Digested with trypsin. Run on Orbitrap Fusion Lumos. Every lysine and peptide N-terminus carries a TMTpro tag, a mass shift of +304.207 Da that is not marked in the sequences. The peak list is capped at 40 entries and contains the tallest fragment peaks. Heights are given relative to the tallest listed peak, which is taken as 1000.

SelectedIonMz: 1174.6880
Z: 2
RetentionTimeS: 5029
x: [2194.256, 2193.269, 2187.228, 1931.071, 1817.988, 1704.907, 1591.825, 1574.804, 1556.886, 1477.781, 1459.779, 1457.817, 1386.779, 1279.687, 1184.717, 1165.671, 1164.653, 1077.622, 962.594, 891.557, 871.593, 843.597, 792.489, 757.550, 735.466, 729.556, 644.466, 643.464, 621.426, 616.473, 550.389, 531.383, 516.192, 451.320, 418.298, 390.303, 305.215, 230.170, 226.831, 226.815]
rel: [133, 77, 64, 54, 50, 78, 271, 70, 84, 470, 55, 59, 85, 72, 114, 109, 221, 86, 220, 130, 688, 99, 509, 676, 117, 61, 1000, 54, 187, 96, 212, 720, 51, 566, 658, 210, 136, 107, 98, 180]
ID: ILLINPTDSDAVGNAVK, probability 99%
Modifications: only the fixed ones
Formula: C92[13C]14H180N22[15N]4O32
Theoretical neutral mass: 2347.3608 Da
Backbone bonds with an ion: 15 of 16
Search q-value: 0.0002
Observed mass: 2347.361 Da
Fragment matches:
305.215,whole tag
390.303,a1
418.298,b1
451.320,y1
516.192,int. PTDSD
531.383,b2
550.389,y2
616.473,a3
621.426,y3
644.466,b3
729.556,a4
735.466,y4
757.550,b4
792.489,y5
843.597,a5
871.593,b5
891.557,y6
962.594,y7
1077.622,y8
1164.653,y9
1165.671,p-H2O++
1184.717,b8
1279.687,y10
1386.779,b10
1457.817,b11
1459.779,y12-H2O
1477.781,y12
1556.886,b12
1574.804,y13-NH3
1591.825,y13
1704.907,y14
1817.988,y15
1931.071,y16